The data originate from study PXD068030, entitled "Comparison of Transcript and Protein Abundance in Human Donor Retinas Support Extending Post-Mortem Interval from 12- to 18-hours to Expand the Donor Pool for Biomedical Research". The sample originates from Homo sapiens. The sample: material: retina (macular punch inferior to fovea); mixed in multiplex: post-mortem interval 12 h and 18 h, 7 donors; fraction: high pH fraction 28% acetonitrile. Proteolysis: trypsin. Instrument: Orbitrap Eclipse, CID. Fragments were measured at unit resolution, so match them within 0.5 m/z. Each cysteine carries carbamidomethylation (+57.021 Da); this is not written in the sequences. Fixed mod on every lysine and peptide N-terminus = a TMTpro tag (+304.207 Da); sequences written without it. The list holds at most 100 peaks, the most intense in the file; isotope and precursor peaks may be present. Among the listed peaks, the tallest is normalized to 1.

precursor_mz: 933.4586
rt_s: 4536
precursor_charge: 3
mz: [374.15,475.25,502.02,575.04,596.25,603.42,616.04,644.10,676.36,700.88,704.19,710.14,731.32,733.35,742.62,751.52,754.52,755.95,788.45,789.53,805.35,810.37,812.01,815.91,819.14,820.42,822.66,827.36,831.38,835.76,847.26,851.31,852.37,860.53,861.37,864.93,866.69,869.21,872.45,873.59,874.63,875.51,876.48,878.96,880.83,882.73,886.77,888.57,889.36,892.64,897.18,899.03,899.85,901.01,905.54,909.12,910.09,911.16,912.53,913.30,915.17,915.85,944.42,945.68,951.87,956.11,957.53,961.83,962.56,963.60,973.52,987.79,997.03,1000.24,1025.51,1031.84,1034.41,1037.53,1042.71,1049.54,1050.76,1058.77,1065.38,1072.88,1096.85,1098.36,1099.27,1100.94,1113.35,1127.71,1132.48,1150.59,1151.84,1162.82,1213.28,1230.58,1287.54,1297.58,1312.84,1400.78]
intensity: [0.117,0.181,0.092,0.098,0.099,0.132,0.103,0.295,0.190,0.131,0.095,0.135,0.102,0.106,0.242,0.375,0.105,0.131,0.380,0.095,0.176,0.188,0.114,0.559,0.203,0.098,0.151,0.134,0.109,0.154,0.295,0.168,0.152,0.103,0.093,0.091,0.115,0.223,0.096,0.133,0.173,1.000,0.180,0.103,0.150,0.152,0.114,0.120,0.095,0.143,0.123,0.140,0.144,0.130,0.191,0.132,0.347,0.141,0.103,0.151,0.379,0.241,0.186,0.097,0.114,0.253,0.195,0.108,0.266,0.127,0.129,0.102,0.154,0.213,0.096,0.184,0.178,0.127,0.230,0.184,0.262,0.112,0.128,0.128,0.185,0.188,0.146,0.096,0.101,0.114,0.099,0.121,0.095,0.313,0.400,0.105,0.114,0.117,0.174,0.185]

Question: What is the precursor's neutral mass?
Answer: By the relation M = (m/z − 1.00728) × 3, M is 2797.354 Da.

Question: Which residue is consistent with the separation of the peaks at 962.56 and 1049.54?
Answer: The gap amounts to 86.98; the matching residue is serine (S) at residue mass 87.03.

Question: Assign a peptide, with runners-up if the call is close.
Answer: DYAGVFSDAGLTFTSSSGQQTAQR
Reliability: 99%

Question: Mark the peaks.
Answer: 475.25 (y4); 603.42 (y5); 788.45 (y7); 875.51 (y8); 962.56 (y9); 1049.54 (y10); 1150.59 (y11); 1297.58 (y12); 820.42 (y16^2); 957.53 (b6); 1230.58 (b9); 1400.78 (b11); 751.52 (b12^2); 1162.82 (b20^2); 1213.28 (b21^2); 1312.84 (b23^2); 815.91 (b13-H2O^2); 910.09 (b15-H2O^2); 789.53 (y7 13C); 876.48 (y8 13C); 963.60 (y9 13C)

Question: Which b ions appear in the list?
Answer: b6, b9, b11, b12, b20, b21 and b23.

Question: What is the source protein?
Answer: Complement C3 (C3, P01024), residues 634 to 657.